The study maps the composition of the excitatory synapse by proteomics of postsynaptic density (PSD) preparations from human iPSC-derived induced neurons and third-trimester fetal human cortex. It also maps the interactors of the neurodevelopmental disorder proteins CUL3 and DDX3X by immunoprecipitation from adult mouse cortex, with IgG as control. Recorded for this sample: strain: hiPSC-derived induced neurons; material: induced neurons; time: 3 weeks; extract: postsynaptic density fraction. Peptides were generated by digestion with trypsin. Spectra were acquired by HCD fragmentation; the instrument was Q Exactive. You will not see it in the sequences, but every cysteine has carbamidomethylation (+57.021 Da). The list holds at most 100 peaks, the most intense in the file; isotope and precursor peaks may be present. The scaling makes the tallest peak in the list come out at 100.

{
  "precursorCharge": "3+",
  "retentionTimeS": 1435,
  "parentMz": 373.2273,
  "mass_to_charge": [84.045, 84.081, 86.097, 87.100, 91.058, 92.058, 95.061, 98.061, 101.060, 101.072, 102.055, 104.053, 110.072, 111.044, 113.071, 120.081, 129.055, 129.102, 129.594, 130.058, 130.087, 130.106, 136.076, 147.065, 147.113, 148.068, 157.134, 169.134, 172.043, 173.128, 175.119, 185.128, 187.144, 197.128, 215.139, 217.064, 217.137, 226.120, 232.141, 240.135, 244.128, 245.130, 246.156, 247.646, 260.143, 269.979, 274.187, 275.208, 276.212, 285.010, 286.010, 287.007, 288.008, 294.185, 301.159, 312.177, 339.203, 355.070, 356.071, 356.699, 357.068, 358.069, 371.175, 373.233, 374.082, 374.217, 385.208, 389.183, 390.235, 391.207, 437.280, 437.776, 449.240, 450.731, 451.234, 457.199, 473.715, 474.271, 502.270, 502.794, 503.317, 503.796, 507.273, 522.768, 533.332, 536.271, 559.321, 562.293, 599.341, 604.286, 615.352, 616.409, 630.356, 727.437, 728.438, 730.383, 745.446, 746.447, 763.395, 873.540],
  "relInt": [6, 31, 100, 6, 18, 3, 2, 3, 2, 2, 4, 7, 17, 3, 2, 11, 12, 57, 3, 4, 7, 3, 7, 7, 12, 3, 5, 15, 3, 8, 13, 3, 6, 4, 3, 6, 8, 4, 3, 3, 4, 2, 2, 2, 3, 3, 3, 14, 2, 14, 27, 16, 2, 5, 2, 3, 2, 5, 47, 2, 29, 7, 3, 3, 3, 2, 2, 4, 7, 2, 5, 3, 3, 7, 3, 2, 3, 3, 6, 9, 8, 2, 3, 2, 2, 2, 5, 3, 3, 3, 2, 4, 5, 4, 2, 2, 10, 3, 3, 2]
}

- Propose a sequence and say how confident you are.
  LMKEILDKK
How sure: firm, 99%

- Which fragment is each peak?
  84.045 (immonium E-H2O) | 84.081 (immonium K-NH3) | 86.097 (immonium L/I) | 87.100 (immonium L/I 13C) | 102.055 (immonium E) | 104.053 (immonium M) | 129.102 (y1-H2O) | 129.594 (y2-NH3++) | 130.087 (y1-NH3) | 147.113 (y1) | 217.137 (a2) | 275.208 (y2) | 276.212 (y2 13C) | 371.175 (internal-MKE-H2O) | 389.183 (internal-MKE) | 390.235 (y3) | 474.271 (a4) | 502.270 (b4) | 502.794 (y8++) | 503.317 (y4) | 615.352 (b5) | 616.409 (y5) | 727.437 (y6-H2O) | 728.438 (y6-H2O 13C) | 745.446 (y6) | 746.447 (y6 13C) | 873.540 (y7)

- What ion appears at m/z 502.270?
  The ion at m/z 502.270 is b4, corresponding to the first 4 residues (LMKE), charge 1+.

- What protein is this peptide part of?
  Heat shock protein HSP 90-beta (HSP90AB1, P08238, Homo sapiens), residues 566 to 574; the same sequence is also encoded elsewhere (other genes: 3).

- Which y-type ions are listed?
  y1, y2, y3, y4, y5, y6, y7 and y8.